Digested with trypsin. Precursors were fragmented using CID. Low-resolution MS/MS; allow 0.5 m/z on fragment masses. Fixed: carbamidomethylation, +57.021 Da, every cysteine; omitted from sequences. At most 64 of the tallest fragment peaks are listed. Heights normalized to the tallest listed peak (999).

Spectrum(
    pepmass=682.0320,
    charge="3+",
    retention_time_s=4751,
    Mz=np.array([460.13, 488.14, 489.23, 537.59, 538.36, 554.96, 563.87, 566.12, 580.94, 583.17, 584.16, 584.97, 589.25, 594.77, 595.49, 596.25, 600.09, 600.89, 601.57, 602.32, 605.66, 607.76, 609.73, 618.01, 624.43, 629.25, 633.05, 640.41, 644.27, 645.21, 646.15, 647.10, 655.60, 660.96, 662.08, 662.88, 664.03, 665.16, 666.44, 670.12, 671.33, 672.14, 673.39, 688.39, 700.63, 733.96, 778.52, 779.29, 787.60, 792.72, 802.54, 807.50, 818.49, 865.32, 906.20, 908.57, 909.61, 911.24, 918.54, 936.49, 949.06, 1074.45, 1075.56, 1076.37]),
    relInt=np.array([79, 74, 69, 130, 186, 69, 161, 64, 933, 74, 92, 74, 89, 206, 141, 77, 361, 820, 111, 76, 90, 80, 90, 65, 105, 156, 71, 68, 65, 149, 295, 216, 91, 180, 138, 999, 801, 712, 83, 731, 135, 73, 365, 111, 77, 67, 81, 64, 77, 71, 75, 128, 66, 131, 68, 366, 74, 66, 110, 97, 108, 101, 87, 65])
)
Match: DLSDDRPLLTTEVESILK
Probability correct: 99%
Monoisotopic mass: 2043.0736 Da | Error: +0.3 ppm | Share of listed intensity explained: 16% | Observed mass: 2043.074 Da
Identified fragments: {"589.25": "y5", "688.39": "y6", "918.54": "y8", "807.50": "y14++", "865.32": "y15++", "908.57": "y16++", "563.87": "b10++", "670.12": "b12-H2O++"}